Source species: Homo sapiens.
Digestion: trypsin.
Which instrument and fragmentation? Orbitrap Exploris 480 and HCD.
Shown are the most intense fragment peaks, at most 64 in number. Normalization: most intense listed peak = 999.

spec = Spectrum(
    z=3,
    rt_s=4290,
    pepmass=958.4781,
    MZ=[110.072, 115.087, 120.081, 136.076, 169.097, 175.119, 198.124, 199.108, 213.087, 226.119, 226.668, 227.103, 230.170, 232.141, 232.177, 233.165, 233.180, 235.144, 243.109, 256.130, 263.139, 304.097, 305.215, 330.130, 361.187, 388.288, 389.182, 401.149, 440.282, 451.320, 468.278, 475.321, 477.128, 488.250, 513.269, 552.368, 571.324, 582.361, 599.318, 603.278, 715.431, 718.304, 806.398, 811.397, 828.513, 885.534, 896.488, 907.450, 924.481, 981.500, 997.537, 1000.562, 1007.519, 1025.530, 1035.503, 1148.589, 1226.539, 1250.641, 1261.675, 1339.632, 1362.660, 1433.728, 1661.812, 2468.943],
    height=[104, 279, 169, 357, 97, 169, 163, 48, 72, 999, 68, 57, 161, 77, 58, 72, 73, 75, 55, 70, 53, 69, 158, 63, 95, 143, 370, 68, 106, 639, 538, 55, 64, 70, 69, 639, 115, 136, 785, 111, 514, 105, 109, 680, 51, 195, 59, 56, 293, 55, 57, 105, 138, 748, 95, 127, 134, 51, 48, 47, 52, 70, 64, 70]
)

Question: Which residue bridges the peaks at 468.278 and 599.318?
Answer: The gap amounts to 131.040; the matching residue is methionine (M) at residue mass 131.040.

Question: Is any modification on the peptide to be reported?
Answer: Yes, namely a TMTpro tag on the N-terminus and a TMTpro tag on K19.

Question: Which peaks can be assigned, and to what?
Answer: {"451.320": "y_1 +K[TMTpro]", "552.368": "y_2 +T", "715.431": "y_3 +Y", "828.513": "y_4 +L", "885.534": "y_5 +G", "1000.562": "y_6 +D", "468.278": "b_1 +[TMTpro]-Y", "599.318": "b_2 +M", "811.397": "b_4 +PD", "924.481": "b_5 +L", "1025.530": "b_6 +T", "1250.641": "b_8 +PQ", "1007.519": "b_6-H2O", "440.282": "a_1", "571.324": "a_2", "896.488": "a_5", "997.537": "a_6", "198.124": "PQ-CO internal", "199.108": "TP internal", "213.087": "PD internal", "226.119": "PQ internal", "235.144": "YV-CO internal", "263.139": "YV internal", "304.097": "MDG internal", "330.130": "VDD internal", "389.182": "PQY internal", "477.128": "DDMD internal", "488.250": "PQYV internal", "603.278": "PQYVD internal", "718.304": "PQYVDD internal", "136.076": "immonium Y", "305.215": "intact tag"}

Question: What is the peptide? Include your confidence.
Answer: [TMTpro]-YMPDLTPQYVDDMDGLYTK[TMTpro]
ID confidence: secure
Alternatives: -

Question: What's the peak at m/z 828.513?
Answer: Assignment for m/z 828.513: y_4, i.e. the last 4 residues (LYTK), charge 1+.

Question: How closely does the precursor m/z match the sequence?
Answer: The theoretical m/z is 958.4793, which gives an error of -1.2 ppm.